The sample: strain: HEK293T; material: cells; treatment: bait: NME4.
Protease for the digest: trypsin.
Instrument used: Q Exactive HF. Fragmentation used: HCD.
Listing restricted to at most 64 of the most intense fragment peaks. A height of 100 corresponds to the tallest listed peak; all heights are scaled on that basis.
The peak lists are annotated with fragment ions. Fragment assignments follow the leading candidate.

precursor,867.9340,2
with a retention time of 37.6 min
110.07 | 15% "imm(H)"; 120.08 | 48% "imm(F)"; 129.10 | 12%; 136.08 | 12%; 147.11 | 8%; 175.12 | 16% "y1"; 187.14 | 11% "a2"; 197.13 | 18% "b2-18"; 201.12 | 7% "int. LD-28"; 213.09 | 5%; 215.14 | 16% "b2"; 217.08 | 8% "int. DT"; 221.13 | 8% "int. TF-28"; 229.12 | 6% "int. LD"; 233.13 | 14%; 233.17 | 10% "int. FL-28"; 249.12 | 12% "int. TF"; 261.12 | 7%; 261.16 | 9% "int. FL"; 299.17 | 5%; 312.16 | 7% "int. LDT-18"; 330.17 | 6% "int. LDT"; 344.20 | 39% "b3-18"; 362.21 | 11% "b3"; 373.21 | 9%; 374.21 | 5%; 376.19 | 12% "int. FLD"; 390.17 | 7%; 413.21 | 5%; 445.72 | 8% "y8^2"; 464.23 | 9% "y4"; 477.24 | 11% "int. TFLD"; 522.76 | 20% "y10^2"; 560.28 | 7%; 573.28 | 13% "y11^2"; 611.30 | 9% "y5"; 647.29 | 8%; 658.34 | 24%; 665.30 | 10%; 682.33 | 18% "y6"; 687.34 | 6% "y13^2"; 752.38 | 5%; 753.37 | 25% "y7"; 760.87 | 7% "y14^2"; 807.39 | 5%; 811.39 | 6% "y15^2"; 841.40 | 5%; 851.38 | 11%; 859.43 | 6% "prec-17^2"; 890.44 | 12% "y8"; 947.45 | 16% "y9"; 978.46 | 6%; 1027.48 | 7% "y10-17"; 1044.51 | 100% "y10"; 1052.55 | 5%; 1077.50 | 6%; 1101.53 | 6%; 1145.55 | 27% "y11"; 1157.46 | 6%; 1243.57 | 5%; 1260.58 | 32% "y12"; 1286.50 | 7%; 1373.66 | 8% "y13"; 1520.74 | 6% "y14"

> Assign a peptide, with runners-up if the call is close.
ITFLDTPGHAAFSAMR (secure, 99%)